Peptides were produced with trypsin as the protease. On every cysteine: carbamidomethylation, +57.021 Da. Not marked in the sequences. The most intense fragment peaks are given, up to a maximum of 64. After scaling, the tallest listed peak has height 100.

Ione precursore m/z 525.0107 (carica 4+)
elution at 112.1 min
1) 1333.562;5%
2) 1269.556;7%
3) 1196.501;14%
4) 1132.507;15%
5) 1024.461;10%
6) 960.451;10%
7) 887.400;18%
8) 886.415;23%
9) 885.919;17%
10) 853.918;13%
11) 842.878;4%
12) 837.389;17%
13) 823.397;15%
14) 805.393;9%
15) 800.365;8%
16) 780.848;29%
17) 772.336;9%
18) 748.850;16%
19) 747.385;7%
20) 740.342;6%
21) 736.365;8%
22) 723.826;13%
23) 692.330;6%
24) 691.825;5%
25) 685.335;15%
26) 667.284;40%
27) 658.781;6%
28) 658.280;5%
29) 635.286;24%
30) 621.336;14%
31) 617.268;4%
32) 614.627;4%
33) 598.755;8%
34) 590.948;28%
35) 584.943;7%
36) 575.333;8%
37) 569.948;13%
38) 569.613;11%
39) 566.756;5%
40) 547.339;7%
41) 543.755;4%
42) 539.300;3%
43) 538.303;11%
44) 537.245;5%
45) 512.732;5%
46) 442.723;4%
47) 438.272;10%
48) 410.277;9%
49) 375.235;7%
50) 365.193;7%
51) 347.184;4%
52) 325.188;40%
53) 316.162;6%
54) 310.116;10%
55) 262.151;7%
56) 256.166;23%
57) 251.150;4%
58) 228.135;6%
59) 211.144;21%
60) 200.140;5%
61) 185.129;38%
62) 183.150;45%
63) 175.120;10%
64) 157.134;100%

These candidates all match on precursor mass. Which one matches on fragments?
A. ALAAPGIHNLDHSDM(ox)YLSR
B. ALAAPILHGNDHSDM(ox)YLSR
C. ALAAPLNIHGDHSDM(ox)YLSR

C

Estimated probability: 0.99
Peak assignments:
  157.134 a2
  175.120 y1
  183.150 internal-PL-CO
  185.129 b2
  200.140 internal-LN-CO
  211.144 internal-PL
  228.135 internal-LN
  251.150 internal-IH
  256.166 b3
  262.151 y2
  310.116 internal-HGD
  325.188 internal-PLN
  365.193 internal-NIH
  375.235 y3
  438.272 internal-PLNI
  512.732 y8++
  538.303 y4
  566.756 y10-CH4SO++
  575.333 internal-PLNIH
  590.948 y15+++
  598.755 y10++
  614.627 y16+++
  621.336 y5-CH4SO
  635.286 y11-CH4SO++
  658.280 y11-H2O++
  658.781 y11-H2O++ isotope
  667.284 y11++
  685.335 y5
  691.825 y12-CH4SO++
  692.330 y12-CH4SO++ isotope
  723.826 y12++
  736.365 y6-CH4SO
  748.850 y13-CH4SO++
  772.336 y13-NH3++
  780.848 y13++
  800.365 y6
  805.393 y14-CH4SO++
  823.397 y7-CH4SO
  837.389 y14++
  853.918 y15-CH4SO++
  885.919 y15++
  886.415 y15++ isotope
  887.400 y7
  960.451 y8-CH4SO
  1024.461 y8
  1132.507 y10-CH4SO
  1196.501 y10
  1269.556 y11-CH4SO
  1333.562 y11